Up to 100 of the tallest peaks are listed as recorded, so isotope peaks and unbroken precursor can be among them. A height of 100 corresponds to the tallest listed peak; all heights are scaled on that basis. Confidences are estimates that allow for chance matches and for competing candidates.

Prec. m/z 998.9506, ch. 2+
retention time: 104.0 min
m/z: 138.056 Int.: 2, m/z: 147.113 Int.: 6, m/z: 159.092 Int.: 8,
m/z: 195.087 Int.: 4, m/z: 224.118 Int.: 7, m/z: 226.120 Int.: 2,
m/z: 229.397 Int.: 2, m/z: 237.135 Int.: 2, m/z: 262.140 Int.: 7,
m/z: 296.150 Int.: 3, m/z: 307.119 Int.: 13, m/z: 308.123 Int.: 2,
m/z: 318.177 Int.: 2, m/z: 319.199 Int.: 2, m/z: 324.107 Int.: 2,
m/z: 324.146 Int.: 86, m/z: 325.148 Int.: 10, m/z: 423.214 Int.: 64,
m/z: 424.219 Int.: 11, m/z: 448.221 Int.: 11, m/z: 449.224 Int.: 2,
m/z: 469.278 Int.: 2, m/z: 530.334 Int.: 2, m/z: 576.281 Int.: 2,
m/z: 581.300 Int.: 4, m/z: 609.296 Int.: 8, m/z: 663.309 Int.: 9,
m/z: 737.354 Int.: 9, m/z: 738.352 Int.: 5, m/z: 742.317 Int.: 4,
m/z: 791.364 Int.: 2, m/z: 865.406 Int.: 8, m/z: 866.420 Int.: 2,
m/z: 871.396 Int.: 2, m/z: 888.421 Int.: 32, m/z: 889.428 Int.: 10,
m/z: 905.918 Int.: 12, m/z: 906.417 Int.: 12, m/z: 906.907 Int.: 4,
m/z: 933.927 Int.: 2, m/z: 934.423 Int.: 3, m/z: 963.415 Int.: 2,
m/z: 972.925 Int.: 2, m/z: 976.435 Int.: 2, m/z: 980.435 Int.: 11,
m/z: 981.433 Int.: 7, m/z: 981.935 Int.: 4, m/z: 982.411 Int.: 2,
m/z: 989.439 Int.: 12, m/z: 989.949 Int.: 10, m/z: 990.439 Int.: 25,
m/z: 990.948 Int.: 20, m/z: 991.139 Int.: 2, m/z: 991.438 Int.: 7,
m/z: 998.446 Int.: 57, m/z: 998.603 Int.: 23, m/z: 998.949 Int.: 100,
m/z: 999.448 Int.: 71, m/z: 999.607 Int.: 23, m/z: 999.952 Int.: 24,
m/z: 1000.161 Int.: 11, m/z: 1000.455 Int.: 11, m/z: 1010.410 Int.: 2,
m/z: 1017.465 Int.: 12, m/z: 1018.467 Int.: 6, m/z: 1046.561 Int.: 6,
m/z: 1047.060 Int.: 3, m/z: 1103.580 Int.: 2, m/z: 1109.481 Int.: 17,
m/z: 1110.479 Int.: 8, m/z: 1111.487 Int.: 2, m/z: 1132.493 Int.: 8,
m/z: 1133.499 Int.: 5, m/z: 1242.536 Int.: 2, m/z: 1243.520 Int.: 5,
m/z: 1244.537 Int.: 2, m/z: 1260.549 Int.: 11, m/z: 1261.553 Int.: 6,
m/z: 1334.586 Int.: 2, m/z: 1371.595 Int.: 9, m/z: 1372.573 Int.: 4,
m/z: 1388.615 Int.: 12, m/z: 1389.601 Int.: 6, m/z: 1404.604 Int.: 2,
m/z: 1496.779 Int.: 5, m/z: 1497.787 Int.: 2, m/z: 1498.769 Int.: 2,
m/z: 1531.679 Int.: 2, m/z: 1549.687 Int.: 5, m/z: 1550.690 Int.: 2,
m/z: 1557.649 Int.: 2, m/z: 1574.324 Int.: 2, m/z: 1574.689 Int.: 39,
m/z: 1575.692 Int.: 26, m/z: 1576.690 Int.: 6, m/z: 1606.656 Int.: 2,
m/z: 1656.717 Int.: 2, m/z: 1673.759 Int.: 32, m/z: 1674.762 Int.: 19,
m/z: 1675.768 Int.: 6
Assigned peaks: 147.113 y1; 159.092 W immonium; 226.120 int PQ; 237.135 int HV; 262.140 y2; 296.150 a2; 324.146 b2; 325.148 b2 iso1; 423.214 b3; 424.219 b3 iso1; 448.221 y3; 449.224 y3 iso1; 576.281 y4; 581.300 a4; 609.296 b4; 663.309 y5; 737.354 b5; 738.352 b5 iso1; 742.317 int PQSQWD; 791.364 y6; 865.406 b6; 871.396 y7-NH3; 888.421 y7; 889.428 y7 iso1; 905.918 y14^2; 906.417 y14^2 iso1; 963.415 b7-NH3; 980.435 b7; 981.433 b7 iso1; 990.439 precursor-NH3^2; 990.948 precursor-NH3^2 iso1; 998.949 precursor^2; 999.448 precursor^2 iso1; 999.952 precursor^2 iso2; 1000.455 precursor^2 iso3; 1017.465 y8; 1018.467 y8 iso1; 1109.481 b8; 1110.479 b8 iso1; 1111.487 b8 iso2; 1132.493 y9; 1133.499 y9 iso1; 1242.536 y10-H2O; 1243.520 y10-NH3; 1260.549 y10; 1261.553 y10 iso1; 1334.586 b10; 1371.595 y11-NH3; 1388.615 y11; 1404.604 b11-NH3; 1531.679 b12-H2O; 1549.687 b12; 1550.690 b12 iso1; 1557.649 y12-NH3; 1574.689 y12; 1575.692 y12 iso1; 1576.690 y12 iso2; 1656.717 y13-NH3; 1673.759 y13; 1674.762 y13 iso1; 1675.768 y13 iso2
Match: WHVWQQDEPQSQWDK (99%)
Chemical formula: C91H121N25O27; Monoisotopic mass: 1995.8864 Da; Precursor mass error: +0.1 ppm; Share of listed intensity explained: 78%; Backbone bonds with an ion: 14 of 14; Protein's organism: Mus musculus; Specificity: one end was not made by the enzyme

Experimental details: The biological source of the sample is Mus musculus. Experimental condition: material: primary hepatocytes; genotype: liver-specific Cluh knockout. Protease used: trypsin. Acquisition: HCD on Q Exactive.